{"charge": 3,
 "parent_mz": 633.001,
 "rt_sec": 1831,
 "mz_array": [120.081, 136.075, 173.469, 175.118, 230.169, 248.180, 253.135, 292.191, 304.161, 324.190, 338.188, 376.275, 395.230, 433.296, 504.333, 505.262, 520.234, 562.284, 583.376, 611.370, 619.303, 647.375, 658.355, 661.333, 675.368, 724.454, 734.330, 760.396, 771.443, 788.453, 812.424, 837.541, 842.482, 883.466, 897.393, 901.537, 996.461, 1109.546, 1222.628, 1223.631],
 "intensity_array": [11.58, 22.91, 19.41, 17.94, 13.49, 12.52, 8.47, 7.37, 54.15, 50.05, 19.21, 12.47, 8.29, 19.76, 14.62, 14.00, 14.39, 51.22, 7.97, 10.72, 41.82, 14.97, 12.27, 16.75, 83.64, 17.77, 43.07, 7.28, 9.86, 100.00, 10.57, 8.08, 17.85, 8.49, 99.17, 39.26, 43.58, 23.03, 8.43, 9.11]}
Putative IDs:
1. [TMT6plex]-GAM[Oxidation]GILLVYDVTDER, almost certain, 99%
Modifications: a TMT 6/10/11-plex tag on the N-terminus and oxidation on M3
Theoretical neutral mass: 1895.9866 Da
Explained intensity: 73%
Protein's organism: Chaetomium thermophilum
Order not fixed by the main ion series: G1-M3, T12-D13
Fragment assignments: y1 at 175.118, y2 at 304.161, y4 at 520.234, y5 at 619.303, y6 at 734.330, y7 at 897.393, y8 at 996.461, y9 at 1109.546, y10 at 1222.628, b3 at 505.262, b4 at 562.284, b5 at 675.368, b6 at 788.453, b7 at 901.537, b5-CH4SO at 611.370, b6-CH4SO at 724.454, b7-CH4SO at 837.541, a5 at 647.375, imm Y at 136.075, whole tag at 230.169, y10 13C at 1223.631

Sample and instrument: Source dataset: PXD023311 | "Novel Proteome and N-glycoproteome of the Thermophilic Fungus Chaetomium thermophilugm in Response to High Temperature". The sample was obtained from Thermochaetoides thermophila. Recorded for this sample: strain: CGMCC 3.17990; material: mycelium; medium: CCM medium; time: 3 days growth; temperature: 30, 50 and 55 °C mixed in one TMT set; fraction: 13. The protease used was trypsin. The peptide ions were fragmented by HCD; the mass spectrometer was Q Exactive Plus.